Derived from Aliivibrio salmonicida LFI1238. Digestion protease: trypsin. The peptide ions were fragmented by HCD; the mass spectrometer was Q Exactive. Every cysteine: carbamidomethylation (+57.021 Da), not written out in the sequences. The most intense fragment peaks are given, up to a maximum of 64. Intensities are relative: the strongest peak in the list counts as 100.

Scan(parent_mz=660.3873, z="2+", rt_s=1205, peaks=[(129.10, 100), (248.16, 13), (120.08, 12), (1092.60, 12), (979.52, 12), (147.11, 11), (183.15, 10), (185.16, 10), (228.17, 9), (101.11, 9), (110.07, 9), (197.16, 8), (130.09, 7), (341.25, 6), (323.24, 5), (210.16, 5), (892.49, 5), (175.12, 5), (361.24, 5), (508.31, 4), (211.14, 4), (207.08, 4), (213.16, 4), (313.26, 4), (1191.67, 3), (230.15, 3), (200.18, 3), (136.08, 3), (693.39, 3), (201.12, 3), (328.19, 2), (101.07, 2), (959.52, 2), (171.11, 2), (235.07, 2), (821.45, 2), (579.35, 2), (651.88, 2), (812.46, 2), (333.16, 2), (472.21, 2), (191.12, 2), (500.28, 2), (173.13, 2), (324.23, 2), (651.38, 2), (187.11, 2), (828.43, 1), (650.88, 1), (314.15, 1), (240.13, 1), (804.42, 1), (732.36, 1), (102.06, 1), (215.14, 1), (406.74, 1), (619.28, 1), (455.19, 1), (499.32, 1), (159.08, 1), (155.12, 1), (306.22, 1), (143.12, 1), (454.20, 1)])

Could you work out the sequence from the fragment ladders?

The precursor m/z of 660.3873 at charge 2+ translates to a neutral mass of 1318.760 Da.

From the C-terminus, the y series, with water plus one proton (19.018) as its origin:
y1 147.11: +128.09 = K
y2 248.16: +101.05 = T
y3 361.24: +113.08 = L/I
y4 508.31: +147.07 = F
y5 579.35: +71.04 = A
y6 693.39: +114.04 = N
y7 821.45: +128.06 = Q
y8 892.49: +71.04 = A
y9 979.52: +87.03 = S
y10 1092.60: +113.08 = L/I
y11 1191.67: +99.07 = V
Remainder from the last y ion to MH+: 128.10 = K

The b ladder begins at 1.007 (a proton) and is read from the N-terminus:
b2 228.17: +227.16 = a mass that would fit K + V
b3 341.25: +113.08 = L/I
b5 499.32: +158.07 = a mass that would fit A + S, or G + T
b(n) 812.46: +313.14 = a stretch that the mass alone does not identify
b(n) 959.52: +147.06 = F
Last b -> MH+ - H2O (whole peptide): 342.24 = a stretch that the mass alone does not identify

The matched peptide reads KVISAQNAFLTK and has a calculated mass of 1318.761 Da. Note that the steps do not separate L from I.

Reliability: almost certain, 99%
Peak labels:
| m/z | ion |
|---|---|
| 129.10 | y1-H2O |
| 248.16 | y2 |
| 120.08 | imm F |
| 1092.60 | y10 |
| 979.52 | y9 |
| 147.11 | y1 |
| 185.16 | int(VI-CO) |
| 228.17 | b2 |
| 101.11 | a1 |
| 130.09 | y1-NH3 |
| 341.25 | b3 |
| 323.24 | b3-H2O |
| 210.16 | b2-H2O |
| 892.49 | y8 |
| 361.24 | y3 |
| 508.31 | y4 |
| 211.14 | b2-NH3 |
| 213.16 | int(VI) |
| 313.26 | a3 |
| 1191.67 | y11 |
| 230.15 | y2-H2O |
| 200.18 | a2 |
| 693.39 | y6 |
| 201.12 | int(IS) |
| 101.07 | imm Q |
| 959.52 | b9 |
| 821.45 | y7 |
| 579.35 | y5 |
| 651.88 | precursor-NH3 2+ |
| 812.46 | b8 |
| 333.16 | int(NAF) |
| 173.13 | int(IS-CO) |
| 324.23 | b3-NH3 |
| 651.38 | precursor-H2O 2+ |
| 314.15 | int(AQN) |
| 804.42 | y7-NH3 |
| 215.14 | int(LT) |
| 406.74 | b8 2+ |
| 499.32 | b5 |
| 159.08 | int(SA) |